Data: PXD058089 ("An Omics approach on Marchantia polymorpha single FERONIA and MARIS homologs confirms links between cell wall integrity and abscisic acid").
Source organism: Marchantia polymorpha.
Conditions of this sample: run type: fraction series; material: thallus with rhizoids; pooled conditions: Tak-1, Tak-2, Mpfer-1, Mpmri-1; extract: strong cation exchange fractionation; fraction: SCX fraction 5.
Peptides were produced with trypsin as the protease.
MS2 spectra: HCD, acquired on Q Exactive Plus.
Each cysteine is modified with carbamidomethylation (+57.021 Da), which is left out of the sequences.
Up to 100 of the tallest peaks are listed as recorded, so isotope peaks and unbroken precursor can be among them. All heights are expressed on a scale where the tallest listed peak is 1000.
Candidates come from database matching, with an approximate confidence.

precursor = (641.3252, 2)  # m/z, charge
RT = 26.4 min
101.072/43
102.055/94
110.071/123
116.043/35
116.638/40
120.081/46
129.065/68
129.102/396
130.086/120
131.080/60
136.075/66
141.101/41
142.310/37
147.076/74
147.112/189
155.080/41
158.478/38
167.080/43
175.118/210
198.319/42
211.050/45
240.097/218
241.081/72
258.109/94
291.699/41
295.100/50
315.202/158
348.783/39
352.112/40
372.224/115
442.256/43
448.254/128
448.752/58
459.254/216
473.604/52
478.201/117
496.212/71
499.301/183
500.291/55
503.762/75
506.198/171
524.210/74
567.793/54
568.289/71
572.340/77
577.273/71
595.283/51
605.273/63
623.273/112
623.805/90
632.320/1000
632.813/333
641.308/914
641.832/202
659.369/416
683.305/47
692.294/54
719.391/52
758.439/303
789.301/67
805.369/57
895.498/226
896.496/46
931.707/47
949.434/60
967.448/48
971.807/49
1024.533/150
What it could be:
* EQEHVSISGPAK (99%)
Modified residues: none
Elemental formula: C54H88N16O20
Error: -0.2 ppm
Intensity explained: 64%
Bonds covered: 9 of 11
Peaks accounted for:
* 101.072 = imm Q
* 102.055 = a1
* 110.071 = imm H
* 129.102 = y1-H2O
* 130.086 = y1-NH3
* 147.112 = y1
* 155.080 = int(GP)
* 240.097 = b2-H2O
* 241.081 = b2-NH3
* 258.109 = b2
* 315.202 = y3
* 372.224 = y4
* 448.254 = y9^2+
* 448.752 = y9^2+ isotope
* 459.254 = y5
* 496.212 = a4
* 503.762 = y10-H2O^2+
* 506.198 = b4-H2O
* 524.210 = b4
* 567.793 = y11-H2O^2+
* 568.289 = y11-NH3^2+
* 572.340 = y6
* 595.283 = a5
* 605.273 = b5-H2O
* 623.273 = b5
* 632.320 = parent-H2O^2+
* 632.813 = parent-NH3^2+
* 659.369 = y7
* 692.294 = b6-H2O
* 758.439 = y8
* 895.498 = y9
* 896.496 = y9 isotope
* 949.434 = b9-H2O
* 967.448 = b9
* 1024.533 = y10